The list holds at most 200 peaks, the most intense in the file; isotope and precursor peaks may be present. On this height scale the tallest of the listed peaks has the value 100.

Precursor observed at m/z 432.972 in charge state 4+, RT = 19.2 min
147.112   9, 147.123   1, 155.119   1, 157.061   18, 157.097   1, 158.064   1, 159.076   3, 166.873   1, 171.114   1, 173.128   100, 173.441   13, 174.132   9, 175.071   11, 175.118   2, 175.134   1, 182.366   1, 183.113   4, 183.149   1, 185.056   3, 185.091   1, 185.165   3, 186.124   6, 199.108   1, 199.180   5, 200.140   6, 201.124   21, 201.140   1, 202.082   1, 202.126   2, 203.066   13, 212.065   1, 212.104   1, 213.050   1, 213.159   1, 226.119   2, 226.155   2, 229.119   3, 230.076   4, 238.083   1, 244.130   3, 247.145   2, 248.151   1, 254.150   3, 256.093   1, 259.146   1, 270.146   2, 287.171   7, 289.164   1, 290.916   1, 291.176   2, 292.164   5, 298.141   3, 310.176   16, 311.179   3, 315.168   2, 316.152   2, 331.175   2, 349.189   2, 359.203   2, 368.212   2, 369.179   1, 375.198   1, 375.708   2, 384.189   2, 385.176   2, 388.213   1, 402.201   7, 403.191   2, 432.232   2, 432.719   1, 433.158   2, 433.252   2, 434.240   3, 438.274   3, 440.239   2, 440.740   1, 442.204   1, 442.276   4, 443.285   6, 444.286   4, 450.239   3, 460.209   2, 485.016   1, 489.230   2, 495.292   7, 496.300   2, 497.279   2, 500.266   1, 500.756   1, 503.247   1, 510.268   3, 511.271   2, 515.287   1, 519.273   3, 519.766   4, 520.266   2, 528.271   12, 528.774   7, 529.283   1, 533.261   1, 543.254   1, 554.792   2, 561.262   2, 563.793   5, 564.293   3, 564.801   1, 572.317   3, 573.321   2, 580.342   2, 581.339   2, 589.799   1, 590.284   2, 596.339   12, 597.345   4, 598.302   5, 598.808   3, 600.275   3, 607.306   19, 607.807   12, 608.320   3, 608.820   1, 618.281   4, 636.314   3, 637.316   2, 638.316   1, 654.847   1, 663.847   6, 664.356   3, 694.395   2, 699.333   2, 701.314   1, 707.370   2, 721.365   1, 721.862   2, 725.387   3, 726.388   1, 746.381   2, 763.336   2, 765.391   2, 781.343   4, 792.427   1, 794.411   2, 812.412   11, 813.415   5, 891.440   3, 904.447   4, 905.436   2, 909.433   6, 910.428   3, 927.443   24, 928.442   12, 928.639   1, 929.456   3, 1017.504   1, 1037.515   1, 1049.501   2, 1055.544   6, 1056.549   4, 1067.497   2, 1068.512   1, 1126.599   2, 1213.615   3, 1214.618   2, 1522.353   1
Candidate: SISDISAKDSETGKYK, confident
Modified residues: none
Formula: C73H121N19O29
Monoisotopic mass: 1727.8578 Da
Matched intensity: 68%
Cleavages seen: 14 of 15
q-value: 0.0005
Protein: Cell wall binding protein cwp2 (cwp2, Q183M5)
Protein positions: 270-285
Measured neutral mass: 1727.859 Da
Stretches of unproven order: S1-I2
Identified fragments:
  147.11 y1
  310.18 y2
  438.27 y3
  495.29 y4
  596.34 y5
  725.39 y6
  812.41 y7
  927.44 y8
  1055.54 y9
  528.27 y9(2+)
  563.79 y10(2+)
  1213.62 y11
  607.31 y11(2+)
  663.85 y12(2+)
  721.37 y13(2+)
  201.12 b2
  292.16 y2-H2O
  707.37 y6-H2O
  794.41 y7-H2O
  909.43 y8-H2O
  1037.52 y9-H2O
  519.27 y9-H2O(2+)
  519.77 y9-NH3(2+)
  554.79 y10-H2O(2+)
  598.30 y11-H2O(2+)
  654.85 y12-H2O(2+)
  183.11 b2-H2O
  270.15 b3-H2O
  385.18 b4-H2O
  173.13 a2
  159.08 internal-SA
  175.07 internal-SD-CO
  185.06 internal-SD-H2O
  186.12 internal-GK
  200.14 internal-AK
  203.07 internal-SD
  229.12 internal-DI
  244.13 internal-KD
  287.17 internal-SAK
  298.14 internal-ISD-H2O
  315.17 internal-AKD
  316.15 internal-ISD
  349.19 internal-GKY
  402.20 internal-SAKD
  433.16 internal-DSET
  174.13 a2 M+1
  175.13 a2 M+2
  202.13 b2 M+1
  311.18 y2 M+1
  496.30 y4 M+1
  520.27 y9-NH3(2+) M+1
  528.77 y9(2+) M+1
  564.29 y10(2+) M+1
  597.35 y5 M+1
  598.81 y11-H2O(2+) M+1
  607.81 y11(2+) M+1
  721.86 y13(2+) M+1
  726.39 y6 M+1
  813.42 y7 M+1
  910.43 y8-H2O M+1
  928.44 y8 M+1
  1056.55 y9 M+1
  1214.62 y11 M+1

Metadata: organism=Clostridioides difficile 630. Bait RNAs coupled to adaptor-biotin streptavidin Dynabeads M-270; lysate applied, washed, eluted with LDS sample buffer; LC-MS/MS on Orbitrap Fusion. Sample conditions: strain: 630; material: cell lysate; extract: RNA-bait pull-down eluate (streptavidin beads). For digestion, trypsin was used. Spectra from Orbitrap Fusion, fragmentation method HCD.